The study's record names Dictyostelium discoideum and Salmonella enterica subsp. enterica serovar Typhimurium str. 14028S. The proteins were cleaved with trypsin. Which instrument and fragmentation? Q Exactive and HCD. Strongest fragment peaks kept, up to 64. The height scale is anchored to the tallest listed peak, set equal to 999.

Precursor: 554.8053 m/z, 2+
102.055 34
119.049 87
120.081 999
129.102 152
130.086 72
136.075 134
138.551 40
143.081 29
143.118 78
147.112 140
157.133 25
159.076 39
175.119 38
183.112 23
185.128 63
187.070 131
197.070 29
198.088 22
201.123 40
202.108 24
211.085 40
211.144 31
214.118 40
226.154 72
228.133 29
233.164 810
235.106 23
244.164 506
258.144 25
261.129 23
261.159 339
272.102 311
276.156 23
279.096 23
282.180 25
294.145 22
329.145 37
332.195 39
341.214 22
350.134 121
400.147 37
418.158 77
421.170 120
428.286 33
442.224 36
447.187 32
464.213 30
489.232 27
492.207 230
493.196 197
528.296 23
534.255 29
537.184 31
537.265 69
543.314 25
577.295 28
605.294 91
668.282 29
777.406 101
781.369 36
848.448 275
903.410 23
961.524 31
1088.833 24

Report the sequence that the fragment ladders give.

The neutral mass calculated from the precursor m/z 554.8053 and charge 2+ is 1107.596 Da.

The y series is read from the C-terminus and starts from water plus a proton (19.018):
y1 147.112: +128.094 = K
y2 244.164: +97.052 = P
y4 428.286: +184.122 = a gap (could be A + L/I, in either order)
y5 543.314: +115.028 = D
y7 777.406: +234.092 = a gap (could be A + Y, or F + S, or H + P, in either order)
y8 848.448: +71.042 = A
y9 961.524: +113.076 = L/I
Step from the final y ion to the whole peptide (MH+): 147.08 = F

Beginning at a proton (1.007), read the b ions from the N-terminus:
b2 261.159: +260.152 = a gap (could be F + L/I, in either order)
b3 332.195: +71.036 = A

Partial sequence: FLA[gap 234.092]D[gap 184.122]PK. I and L are not distinguished.

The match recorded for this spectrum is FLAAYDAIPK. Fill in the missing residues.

Gap 234.092 -> AY (234.100)
Gap 184.122 -> AI (184.121)
Calculated mass 1107.596 Da; observed 1107.596 Da.

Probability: 99%
What each peak is:
- immonium F, 120.081
- y1-H2O, 129.102
- y1-NH3, 130.086
- immonium Y, 136.075
- int. AA, 143.081
- y1, 147.112
- int. LA-CO, 157.133
- int. DA-CO, 159.076
- int. LA, 185.128
- int. DA, 187.070
- int. IP, 211.144
- y2-H2O, 226.154
- a2, 233.164
- int. AY, 235.106
- y2, 244.164
- b2, 261.159
- int. YD, 279.096
- int. AIP, 282.180
- b3, 332.195
- int. AYD, 350.134
- int. AAYD, 421.170
- y4, 428.286
- y5, 543.314
- y7, 777.406
- y8, 848.448
- y9, 961.524